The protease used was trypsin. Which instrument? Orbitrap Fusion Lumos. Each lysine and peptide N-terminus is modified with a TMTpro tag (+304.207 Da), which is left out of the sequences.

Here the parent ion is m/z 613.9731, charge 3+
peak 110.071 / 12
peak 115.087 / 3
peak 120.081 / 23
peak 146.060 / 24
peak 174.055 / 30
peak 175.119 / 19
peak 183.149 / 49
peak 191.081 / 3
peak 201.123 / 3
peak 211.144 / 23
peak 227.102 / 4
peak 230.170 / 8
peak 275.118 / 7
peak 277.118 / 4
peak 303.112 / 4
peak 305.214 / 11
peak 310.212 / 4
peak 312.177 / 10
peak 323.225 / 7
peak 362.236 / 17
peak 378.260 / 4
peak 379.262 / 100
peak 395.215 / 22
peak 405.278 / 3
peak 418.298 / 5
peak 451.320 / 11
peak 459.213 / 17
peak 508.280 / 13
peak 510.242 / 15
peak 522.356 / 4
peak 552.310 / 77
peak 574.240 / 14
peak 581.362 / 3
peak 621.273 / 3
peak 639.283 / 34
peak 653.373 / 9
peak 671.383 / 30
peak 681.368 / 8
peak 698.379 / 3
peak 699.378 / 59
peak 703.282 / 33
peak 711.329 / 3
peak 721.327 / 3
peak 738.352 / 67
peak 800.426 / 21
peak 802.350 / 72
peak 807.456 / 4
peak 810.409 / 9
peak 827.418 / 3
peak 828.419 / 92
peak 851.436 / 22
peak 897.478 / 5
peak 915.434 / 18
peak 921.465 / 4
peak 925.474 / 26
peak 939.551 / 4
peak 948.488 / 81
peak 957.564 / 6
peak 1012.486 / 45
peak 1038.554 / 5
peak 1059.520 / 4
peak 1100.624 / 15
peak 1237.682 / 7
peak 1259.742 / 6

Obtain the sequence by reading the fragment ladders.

For the precursor at m/z 613.9731 in charge state 3+, the neutral mass is 1838.897 Da.

y ladder, starting at 19.018 for water plus a proton, read from the C-terminus:
y1 175.119: +156.101 = R
y2 312.177: +137.058 = H
y3 459.213: +147.036 = M(+15.99)
y4 574.240: +115.027 = D
y5 703.282: +129.042 = E
y6 802.350: +99.068 = V
y7 915.434: +113.084 = L/I
y8 1012.486: +97.052 = P
Delta (MH+ - last y): 827.42 = a gap of unknown composition

b ladder from the N-terminus, baseline proton = 1.007:
b1 362.236: +361.229 = G with the terminal +304.21
b2 552.310: +190.074 = W(+3.99)
b3 699.378: +147.068 = F
b4 828.419: +129.041 = E
b5 925.474: +97.055 = P
b6 1038.554: +113.080 = L/I

So the match is GW[Trp->Kynurenin]FEPIVEDM[Oxidation]HR, and its mass works out to 1838.895 Da. The steps do not tell L from I, so the letters chosen there are not shown by the ladders.

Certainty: fairly high
Fragment annotation: 110.071 immonium H | 120.081 immonium F | 175.119 y1 | 183.149 int(PI-CO) | 211.144 int(PI) | 227.102 int(EP) | 277.118 int(FE) | 305.214 cleaved tag | 310.212 int(PIV) | 312.177 y2 | 362.236 b1 | 395.215 y3-CH4SO | 459.213 y3 | 510.242 y4-CH4SO | 552.310 b2 | 574.240 y4 | 639.283 y5-CH4SO | 671.383 a3 | 681.368 b3-H2O | 699.378 b3 | 703.282 y5 | 738.352 y6-CH4SO | 800.426 a4 | 802.350 y6 | 810.409 b4-H2O | 828.419 b4 | 851.436 y7-CH4SO | 897.478 a5 | 915.434 y7 | 925.474 b5 | 948.488 y8-CH4SO | 1012.486 y8 | 1038.554 b6